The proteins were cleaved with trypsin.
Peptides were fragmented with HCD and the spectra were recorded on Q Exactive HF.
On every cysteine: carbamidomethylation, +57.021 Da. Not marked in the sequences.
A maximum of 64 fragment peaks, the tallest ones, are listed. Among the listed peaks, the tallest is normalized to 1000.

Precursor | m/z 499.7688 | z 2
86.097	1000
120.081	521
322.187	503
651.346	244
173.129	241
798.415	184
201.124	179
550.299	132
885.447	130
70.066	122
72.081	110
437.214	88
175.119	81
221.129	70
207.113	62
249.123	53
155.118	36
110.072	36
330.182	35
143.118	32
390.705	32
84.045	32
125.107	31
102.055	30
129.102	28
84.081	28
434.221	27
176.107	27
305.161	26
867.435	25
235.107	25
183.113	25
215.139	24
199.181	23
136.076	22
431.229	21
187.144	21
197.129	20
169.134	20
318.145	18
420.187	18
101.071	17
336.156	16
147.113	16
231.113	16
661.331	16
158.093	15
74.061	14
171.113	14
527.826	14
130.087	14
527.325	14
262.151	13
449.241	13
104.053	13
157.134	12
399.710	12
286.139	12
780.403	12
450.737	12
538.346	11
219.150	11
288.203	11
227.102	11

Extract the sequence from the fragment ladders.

The neutral mass calculated from the precursor m/z 499.7688 and charge 2+ is 997.523 Da.

The y-ion series, read from the C-terminus, with a start of 19.018 (water plus a proton):
y1 175.119: +156.101 = R
y2 322.187: +147.068 = F
y3 437.214: +115.027 = D
y4 550.299: +113.085 = L/I
y5 651.346: +101.047 = T
y6 798.415: +147.069 = F
y7 885.447: +87.032 = S
Subtracting the last y ion from MH+: 113.08 = L/I

b series from the N-terminal end, starting value H+ (1.007):
b2 201.124: +200.117 = a gap that could be L/I + S, or T + V
b4 449.241: +248.117 = a gap that could be F + T

The peptide LSFTIDFR is the match, with a theoretical mass of 997.523 Da. The mass differences alone cannot distinguish L from I.

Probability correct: 0.99
Interpreted peaks:
* 86.097 = immonium L/I
* 120.081 = immonium F
* 322.187 = y2
* 651.346 = y5
* 173.129 = a2
* 798.415 = y6
* 201.124 = b2
* 550.299 = y4
* 885.447 = y7
* 437.214 = y3
* 175.119 = y1
* 221.129 = internal FT-CO
* 207.113 = internal SF-CO
* 249.123 = internal FT
* 330.182 = b3-H2O
* 390.705 = y6-H2O 2+
* 434.221 = y7-H2O 2+
* 305.161 = y2-NH3
* 867.435 = y7-H2O
* 235.107 = internal SF
* 183.113 = b2-H2O
* 215.139 = internal TI
* 431.229 = b4-H2O
* 187.144 = internal TI-CO
* 197.129 = internal TI-H2O
* 318.145 = internal SFT-H2O
* 420.187 = y3-NH3
* 336.156 = internal SFT
* 231.113 = internal FT-H2O
* 158.093 = y1-NH3
* 74.061 = immonium T
* 449.241 = b4
* 399.710 = y6 2+
* 780.403 = y6-H2O